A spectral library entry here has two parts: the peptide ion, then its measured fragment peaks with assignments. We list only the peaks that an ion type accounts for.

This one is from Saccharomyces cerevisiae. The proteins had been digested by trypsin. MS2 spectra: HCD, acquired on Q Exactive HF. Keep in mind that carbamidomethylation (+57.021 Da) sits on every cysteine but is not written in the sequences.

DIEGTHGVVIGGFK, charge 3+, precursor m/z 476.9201
x=102.055 y=5 immonium E; x=110.072 y=23 immonium H; x=120.081 y=30 immonium F; x=129.102 y=23 y1-H2O; x=130.086 y=14 y1-NH3; x=147.113 y=19 y1
x=195.088 y=4 internal HG; x=201.123 y=100 a2; x=229.118 y=6 b2; x=294.183 y=6 y2; x=351.202 y=5 y3; x=408.224 y=13 y4
x=457.267 y=12 y9²⁺; x=521.309 y=9 y5; x=591.816 y=8 y12-H2O²⁺; x=620.376 y=8 y6; x=776.468 y=17 y8
Conf.: 99%

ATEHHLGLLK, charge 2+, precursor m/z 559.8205
x=84.045 y=21 immonium E-H2O; x=84.081 y=92 immonium K-NH3; x=86.097 y=100 immonium L/I; x=102.055 y=12 immonium E; x=110.072 y=74 immonium H; x=129.102 y=81 y1-H2O
x=130.086 y=54 y1-NH3; x=147.113 y=69 y1; x=155.081 y=9 b2-H2O; x=260.197 y=18 y2; x=576.250 y=11 b5; x=680.449 y=11 y6
x=746.358 y=17 b7
Conf.: 99%

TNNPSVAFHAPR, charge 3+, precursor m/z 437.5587
x=110.072 y=81 immonium H; x=120.081 y=100 immonium F; x=175.119 y=54 y1; x=216.097 y=20 b2; x=240.638 y=13 y4²⁺; x=258.145 y=23 internal SVA
x=272.171 y=21 y2; x=343.209 y=21 y3; x=480.270 y=19 y4; x=627.338 y=18 y5; x=698.376 y=24 y6; x=797.446 y=16 y7
x=884.476 y=15 y8
Conf.: 99%

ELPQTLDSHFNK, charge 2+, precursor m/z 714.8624
x=101.072 y=18 immonium Q; x=102.056 y=12 a1; x=110.072 y=47 immonium H; x=120.081 y=23 immonium F; x=129.103 y=53 y1-H2O; x=130.087 y=20 y1-NH3
x=147.113 y=33 y1; x=198.124 y=29 internal PQ-CO; x=215.140 y=100 a2; x=225.099 y=15 internal SH; x=226.119 y=79 internal PQ; x=243.134 y=18 b2
x=244.130 y=11 y2-NH3; x=261.155 y=25 y2; x=309.156 y=12 internal PQT-H2O; x=327.167 y=19 internal PQT; x=340.125 y=12 internal DSH; x=372.167 y=13 internal SHF
x=408.225 y=22 y3; x=545.284 y=14 y4; x=555.276 y=12 internal PQTLD; x=632.317 y=26 y5; x=747.343 y=19 y6; x=860.430 y=16 y7
x=961.477 y=36 y8; x=1072.512 y=15 y9-NH3
Conf.: 99%

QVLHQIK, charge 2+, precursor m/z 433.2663
x=72.081 y=29 immonium V; x=84.045 y=26 immonium Q-NH3; x=84.081 y=100 immonium K-NH3; x=86.097 y=86 immonium L/I; x=101.071 y=28 a1; x=110.072 y=63 immonium H
x=129.103 y=78 y1-H2O; x=130.087 y=42 y1-NH3; x=147.113 y=39 y1; x=200.140 y=25 a2; x=210.124 y=16 b2-H2O; x=294.667 y=12 b5-H2O²⁺
x=323.206 y=8 b3-H2O; x=370.245 y=9 y3-H2O; x=371.226 y=14 y3-NH3; x=379.210 y=28 internal LHQ; x=460.267 y=10 b4-H2O; x=461.252 y=13 b4-NH3
x=478.278 y=10 b4; x=525.315 y=13 y4
Conf.: 95%